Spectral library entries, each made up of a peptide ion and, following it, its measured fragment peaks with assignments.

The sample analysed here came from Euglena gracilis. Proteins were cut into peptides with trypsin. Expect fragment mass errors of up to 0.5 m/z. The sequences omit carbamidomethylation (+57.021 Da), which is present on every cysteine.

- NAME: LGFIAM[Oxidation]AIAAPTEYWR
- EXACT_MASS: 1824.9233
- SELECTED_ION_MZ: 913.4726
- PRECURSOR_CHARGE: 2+
mass,I(rel),annotation
318.2,26,b3
389.2,14,
403.2,14,a4
431.2,12,b4
474.3,10,a5
502.3,18,b5
524.2,10,y3
585.3,10,
607.3,10,
649.3,22,b6
650.3,10,b6 isotope
656.4,11,
692.4,11,a7
720.4,47,b7
721.4,18,b7 isotope
791.4,12,
805.4,10,a8
833.4,38,b8
834.4,23,b8 isotope
851.4,100,y6
852.4,40,y6 isotope
853.4,13,
862.4,11,
881.5,11,
882.0,15,
904.5,30,
905.5,16,
922.4,54,y7
923.4,30,y7 isotope
924.4,11,
975.5,32,b10
976.5,16,b10 isotope
993.5,78,y8
994.5,42,y8 isotope
995.5,17,
1106.6,25,y9
1107.6,19,y9 isotope
1177.6,19,y10
1178.6,12,y10 isotope
1324.7,11,y11
Reliability: secure, 99%

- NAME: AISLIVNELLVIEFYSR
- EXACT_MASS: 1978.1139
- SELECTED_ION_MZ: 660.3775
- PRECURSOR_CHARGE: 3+
mass,I(rel),annotation
223.0,13,
263.1,13,
339.2,14,
343.1,23,
367.2,16,b4-18
385.2,19,b4
391.2,12,
447.2,20,
470.2,22,
498.3,19,b5
499.3,19,
572.3,23,
572.3,24,y4
585.8,12,
626.3,20,
633.3,33,
642.3,17,
688.5,17,
701.3,72,y5
702.3,14,y5 isotope
780.4,39,
780.4,20,
789.4,13,
814.4,100,y6
815.4,28,y6 isotope
825.4,24,
825.4,19,
840.5,37,b8
841.4,12,b8 isotope
882.5,15,
888.5,16,
893.5,23,
894.5,12,
895.5,12,
913.5,58,y7
914.5,15,y7 isotope
914.5,15,
1026.6,50,y8
1066.6,12,b10
1095.6,39,
Reliability: secure, 99%